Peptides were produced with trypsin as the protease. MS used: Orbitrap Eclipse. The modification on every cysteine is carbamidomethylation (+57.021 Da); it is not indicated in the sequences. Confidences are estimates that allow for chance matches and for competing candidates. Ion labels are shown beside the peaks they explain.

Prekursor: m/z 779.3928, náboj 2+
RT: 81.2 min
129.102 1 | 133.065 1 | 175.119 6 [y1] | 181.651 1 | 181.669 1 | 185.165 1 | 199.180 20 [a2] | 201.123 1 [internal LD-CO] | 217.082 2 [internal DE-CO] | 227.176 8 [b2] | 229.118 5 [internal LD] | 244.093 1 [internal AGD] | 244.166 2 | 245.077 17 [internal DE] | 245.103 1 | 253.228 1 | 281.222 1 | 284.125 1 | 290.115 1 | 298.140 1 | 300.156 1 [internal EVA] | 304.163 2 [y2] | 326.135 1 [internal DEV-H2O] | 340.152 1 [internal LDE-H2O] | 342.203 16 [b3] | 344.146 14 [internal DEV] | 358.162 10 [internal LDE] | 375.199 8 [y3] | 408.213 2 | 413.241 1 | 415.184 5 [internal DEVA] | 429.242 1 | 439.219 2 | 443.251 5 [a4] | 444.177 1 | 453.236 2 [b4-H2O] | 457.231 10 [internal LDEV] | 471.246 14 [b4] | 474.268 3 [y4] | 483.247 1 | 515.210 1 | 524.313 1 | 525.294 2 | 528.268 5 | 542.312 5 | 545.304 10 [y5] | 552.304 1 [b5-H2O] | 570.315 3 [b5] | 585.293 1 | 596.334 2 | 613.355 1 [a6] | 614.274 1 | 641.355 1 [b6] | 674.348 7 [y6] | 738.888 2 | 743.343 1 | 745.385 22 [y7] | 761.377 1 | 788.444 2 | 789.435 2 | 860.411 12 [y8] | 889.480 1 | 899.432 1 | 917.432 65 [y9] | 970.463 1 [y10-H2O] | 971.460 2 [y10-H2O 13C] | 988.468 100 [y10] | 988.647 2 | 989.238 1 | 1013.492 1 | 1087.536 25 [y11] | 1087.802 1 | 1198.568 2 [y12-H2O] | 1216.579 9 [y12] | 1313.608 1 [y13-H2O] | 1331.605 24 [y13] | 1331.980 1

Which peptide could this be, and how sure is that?
LLDEVAGDAEAVAER [0.99]